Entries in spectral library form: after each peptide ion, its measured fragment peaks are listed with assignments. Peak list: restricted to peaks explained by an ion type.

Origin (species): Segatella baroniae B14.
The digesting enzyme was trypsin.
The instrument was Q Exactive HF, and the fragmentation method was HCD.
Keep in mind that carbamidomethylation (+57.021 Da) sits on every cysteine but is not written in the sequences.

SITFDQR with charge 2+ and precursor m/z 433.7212
74.061 | 32 [T immonium]
84.045 | 16 [Q-NH3 immonium]
86.097 | 248 [L/I immonium]
112.087 | 12 [R-NH3 immonium]
120.081 | 40 [F immonium]
158.092 | 26 [y1-NH3]
173.128 | 1000 [a2]
175.119 | 76 [y1]
201.123 | 150 [b2]
221.128 | 75 [internal-TF-CO]
244.092 | 15 [internal-DQ]
249.123 | 20 [internal-TF]
284.160 | 14 [b3-H2O]
285.166 | 16 [y2-H2O]
286.150 | 33 [y2-NH3]
302.171 | 17 [b3]
303.177 | 457 [y2]
401.178 | 17 [y3-NH3]
418.204 | 84 [y3]
424.716 | 20 [prec-H2O^2]
565.273 | 86 [y4]
649.296 | 12 [y5-NH3]
666.320 | 322 [y5]
Estimated confidence: confident, 99%

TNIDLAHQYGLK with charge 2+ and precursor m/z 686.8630
101.071 | 59 [Q immonium]
129.102 | 102 [y1-H2O]
130.086 | 74 [y1-NH3]
136.076 | 1000 [Y immonium]
147.113 | 141 [y1]
216.098 | 513 [b2]
292.129 | 425 [internal-QY]
317.218 | 55 [y3]
427.182 | 56 [b4-NH3]
444.206 | 100 [b4]
480.282 | 87 [y4]
579.319 | 75 [y10^2]
608.340 | 83 [y5]
678.353 | 77 [prec-NH3^2]
745.399 | 180 [y6]
816.436 | 198 [y7]
929.523 | 112 [y8]
1044.545 | 257 [y9]
1157.631 | 94 [y10]
Estimated confidence: confident, 99%

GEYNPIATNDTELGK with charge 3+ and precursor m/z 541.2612
129.102 | 135 [y1-H2O]
136.076 | 1000 [Y immonium]
147.113 | 79 [y1]
157.133 | 411 [internal-IA-CO]
159.076 | 226 [a2]
183.149 | 269 [internal-PI-CO]
185.128 | 139 [internal-IA]
187.071 | 151 [b2]
204.134 | 266 [y2]
211.144 | 73 [internal-PI]
278.113 | 254 [internal-YN]
317.217 | 159 [y3]
350.133 | 63 [b3]
446.260 | 76 [y4]
464.176 | 146 [b4]
544.203 | 146 [b5-NH3]
547.308 | 152 [y5]
561.227 | 143 [b5]
570.797 | 67 [y11-H2O^2]
662.336 | 161 [y6]
776.378 | 151 [y7]
877.426 | 158 [y8]
930.451 | 144 [y9-H2O]
931.442 | 87 [y9-NH3]
948.462 | 354 [y9]
Estimated confidence: confident, 99%

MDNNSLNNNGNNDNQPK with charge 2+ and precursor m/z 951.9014
229.094 | 145 [internal-NN]
244.166 | 792 [y2]
316.124 | 167 [internal-NNS]
354.215 | 134 [y3-H2O]
361.117 | 139 [b3]
458.130 | 137 [b4-NH3]
469.247 | 144 [y4-NH3]
475.161 | 214 [b4]
486.267 | 416 [y4]
544.182 | 167 [b5-H2O]
545.159 | 181 [b5-NH3]
562.192 | 269 [b5]
601.294 | 268 [y5]
715.334 | 189 [y6]
771.302 | 164 [b7-H2O]
829.382 | 153 [y7]
886.402 | 881 [y8]
1000.440 | 596 [y9]
1097.468 | 202 [y10-NH3]
1114.484 | 730 [y10]
1211.499 | 467 [y11-NH3]
1228.527 | 1000 [y11]
1324.587 | 277 [y12-NH3]
1341.604 | 409 [y12]
1411.602 | 186 [y13-NH3]
1428.641 | 217 [y13]
Estimated confidence: confident, 99%

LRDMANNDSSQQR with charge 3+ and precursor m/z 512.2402
175.119 | 268 [y1]
303.177 | 148 [y2]
414.207 | 167 [y3-NH3]
431.235 | 230 [y3]
516.259 | 203 [b4]
518.268 | 532 [y4]
587.294 | 388 [b5]
605.301 | 1000 [y5]
701.342 | 439 [b6]
720.322 | 249 [y6]
Estimated confidence: confident, 99%

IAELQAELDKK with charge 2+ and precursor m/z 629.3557
101.071 | 98 [Q immonium]
102.055 | 106 [E immonium]
129.102 | 423 [y1-H2O]
130.087 | 122 [y1-NH3]
147.113 | 237 [y1]
157.134 | 698 [a2]
173.092 | 87 [internal-AE-CO]
185.128 | 1000 [b2]
201.087 | 284 [internal-AE]
242.150 | 158 [internal-LQ]
244.129 | 104 [internal-DK]
275.208 | 482 [y2]
314.171 | 884 [b3]
390.235 | 178 [y3]
427.256 | 102 [b4]
442.230 | 147 [internal-AELQ]
472.775 | 154 [y8^2]
503.319 | 216 [y4]
528.290 | 205 [y9-H2O^2]
537.297 | 207 [y9^2]
572.814 | 359 [y10^2]
632.362 | 232 [y5]
703.399 | 722 [y6]
813.448 | 141 [y7-H2O]
814.435 | 321 [y7-NH3]
831.457 | 516 [y7]
944.542 | 547 [y8]
1055.578 | 101 [y9-H2O]
1073.583 | 562 [y9]
1144.621 | 369 [y10]
Estimated confidence: confident, 99%